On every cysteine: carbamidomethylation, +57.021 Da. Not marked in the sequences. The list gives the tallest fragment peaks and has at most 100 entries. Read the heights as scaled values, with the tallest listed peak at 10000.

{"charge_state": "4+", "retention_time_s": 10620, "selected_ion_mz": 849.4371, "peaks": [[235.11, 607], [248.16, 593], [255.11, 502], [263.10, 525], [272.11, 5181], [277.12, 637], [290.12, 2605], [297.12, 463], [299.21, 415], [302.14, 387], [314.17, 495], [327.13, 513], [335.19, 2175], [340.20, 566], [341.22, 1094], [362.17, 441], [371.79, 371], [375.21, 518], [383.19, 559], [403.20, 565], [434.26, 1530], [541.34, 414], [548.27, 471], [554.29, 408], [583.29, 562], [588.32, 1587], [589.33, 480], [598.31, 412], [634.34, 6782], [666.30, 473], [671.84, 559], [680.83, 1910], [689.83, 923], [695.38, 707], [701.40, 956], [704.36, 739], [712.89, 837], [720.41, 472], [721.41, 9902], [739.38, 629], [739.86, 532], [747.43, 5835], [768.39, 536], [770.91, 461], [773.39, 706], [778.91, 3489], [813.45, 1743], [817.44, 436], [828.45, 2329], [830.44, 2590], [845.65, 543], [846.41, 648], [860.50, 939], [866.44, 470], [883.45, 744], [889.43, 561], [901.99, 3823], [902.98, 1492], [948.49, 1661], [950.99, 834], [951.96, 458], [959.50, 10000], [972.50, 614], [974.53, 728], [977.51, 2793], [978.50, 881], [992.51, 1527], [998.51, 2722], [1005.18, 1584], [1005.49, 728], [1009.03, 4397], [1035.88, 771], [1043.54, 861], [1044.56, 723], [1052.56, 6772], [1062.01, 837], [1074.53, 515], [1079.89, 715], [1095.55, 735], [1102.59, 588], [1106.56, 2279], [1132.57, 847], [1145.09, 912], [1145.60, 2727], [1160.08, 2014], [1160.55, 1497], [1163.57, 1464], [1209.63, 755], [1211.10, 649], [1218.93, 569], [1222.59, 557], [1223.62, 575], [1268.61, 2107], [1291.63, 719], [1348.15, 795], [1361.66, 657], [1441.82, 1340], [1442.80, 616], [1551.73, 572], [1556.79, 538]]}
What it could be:
#1 GTMLGKIEFEGQSVDFVDPNKQNLIAEVSTK [0.99]
Modified residues: none
Molecular formula: C149H240N38O50S
Theoretical neutral mass: 3393.7126 Da
Explained intensity: 69%
Bonds covered: 22 of 30
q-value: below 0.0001
Protein match: Carbamoyl-phosphate synthase [ammonia], mitochondrial (Cps1, Q8C196)
Taxon: Mus musculus
Observed mass: 3393.719 Da
Order taken from the database: G1-M3, G5-K6, P19-Q22, A26-E27, T30-K31
Fragment assignments:
* 248.16 = y(2)
* 335.19 = y(3)
* 434.26 = y(4)
* 634.34 = y(6)
* 747.43 = y(7)
* 860.50 = y(8)
* 1441.82 = y(13)
* 721.41 = y(13)²⁺
* 778.91 = y(14)²⁺
* 828.45 = y(15)²⁺
* 901.99 = y(16)²⁺
* 959.50 = y(17)²⁺
* 1009.03 = y(18)²⁺
* 1052.56 = y(19)²⁺
* 1145.09 = y(21)²⁺
* 1209.63 = y(22)²⁺
* 1035.88 = y(28)³⁺
* 290.12 = b(3)
* 403.20 = b(4)
* 588.32 = b(6)
* 701.40 = b(7)
* 830.44 = b(8)
* 977.51 = b(9)
* 1106.56 = b(10)
* 1163.57 = b(11)
* 1291.63 = b(12)
* 689.83 = b(13)²⁺
* 739.38 = b(14)²⁺
* 1211.10 = b(22)²⁺
* 883.45 = b(24)³⁺
* 712.89 = y(13)-NH3²⁺
* 950.99 = y(17)-NH3²⁺
* 1043.54 = y(19)-H2O²⁺
* 272.11 = b(3)-H2O
* 1361.66 = b(13)-NH3
* 680.83 = b(13)-H2O²⁺
* 375.21 = a(4)
* 235.11 = internal DF-CO
* 263.10 = internal DF
* 277.12 = internal EF
* 299.21 = internal LGK
* 302.14 = internal SVD
* 314.17 = internal IAE
* 327.13 = internal DPN
* 340.20 = internal PNK
* 362.17 = internal VDF
* 695.38 = internal PNKQNL

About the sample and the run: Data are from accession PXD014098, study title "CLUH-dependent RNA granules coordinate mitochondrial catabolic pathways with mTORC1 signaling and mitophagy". Sample: Mus musculus. Experimental condition: material: primary hepatocytes; genotype: liver-specific Cluh knockout. For digestion, trypsin was used. Run on Q Exactive, fragmented with HCD.